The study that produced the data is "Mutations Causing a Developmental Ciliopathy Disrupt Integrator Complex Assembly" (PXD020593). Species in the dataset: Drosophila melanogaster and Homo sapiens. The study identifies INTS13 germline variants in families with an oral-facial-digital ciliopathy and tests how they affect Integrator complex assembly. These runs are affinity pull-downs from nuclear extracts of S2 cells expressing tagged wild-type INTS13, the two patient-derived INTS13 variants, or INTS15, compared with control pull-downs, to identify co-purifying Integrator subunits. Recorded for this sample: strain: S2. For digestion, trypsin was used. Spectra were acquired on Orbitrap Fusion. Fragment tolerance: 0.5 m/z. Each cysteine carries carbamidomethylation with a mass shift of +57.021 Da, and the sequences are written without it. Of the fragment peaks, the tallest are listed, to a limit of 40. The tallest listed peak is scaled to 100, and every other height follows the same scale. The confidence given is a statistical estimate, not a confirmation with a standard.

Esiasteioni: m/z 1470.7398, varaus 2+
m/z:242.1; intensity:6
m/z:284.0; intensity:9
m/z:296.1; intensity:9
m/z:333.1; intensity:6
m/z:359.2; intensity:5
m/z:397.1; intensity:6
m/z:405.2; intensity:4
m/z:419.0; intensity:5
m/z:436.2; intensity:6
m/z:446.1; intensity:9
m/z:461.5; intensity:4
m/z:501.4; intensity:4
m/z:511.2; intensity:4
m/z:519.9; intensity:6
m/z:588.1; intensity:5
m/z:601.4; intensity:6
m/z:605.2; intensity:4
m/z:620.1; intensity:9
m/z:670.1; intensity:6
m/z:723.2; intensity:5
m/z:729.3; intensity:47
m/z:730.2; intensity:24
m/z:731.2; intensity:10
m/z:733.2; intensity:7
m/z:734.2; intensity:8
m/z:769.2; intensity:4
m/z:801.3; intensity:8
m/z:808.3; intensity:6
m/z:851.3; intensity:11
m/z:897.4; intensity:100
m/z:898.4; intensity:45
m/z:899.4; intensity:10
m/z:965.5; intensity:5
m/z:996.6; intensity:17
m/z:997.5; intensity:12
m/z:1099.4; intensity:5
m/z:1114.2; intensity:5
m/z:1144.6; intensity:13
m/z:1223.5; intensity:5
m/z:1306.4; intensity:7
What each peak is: 333.1 [y3 +SVK], 446.1 [y4 +L], 729.3 [y6 +PW], 897.4 [y8 +PA], 996.6 [y9 +V], 851.3 [b8], 1144.6 [y19-18^2], 296.1 [b3-18], 730.2 [y6 iso1], 898.4 [y8 iso1], 997.5 [y9 iso1]
Sequences that fit:
1. IVTASYTDLQDYTYYFVPAPWLSVK - highly likely, 90%
Chemical formula: C142H202N28O40; Mass error: +0.6 ppm; Intensity explained: 63%; Bond coverage: 6 of 24; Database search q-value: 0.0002; Precursor neutral mass: 2939.465 Da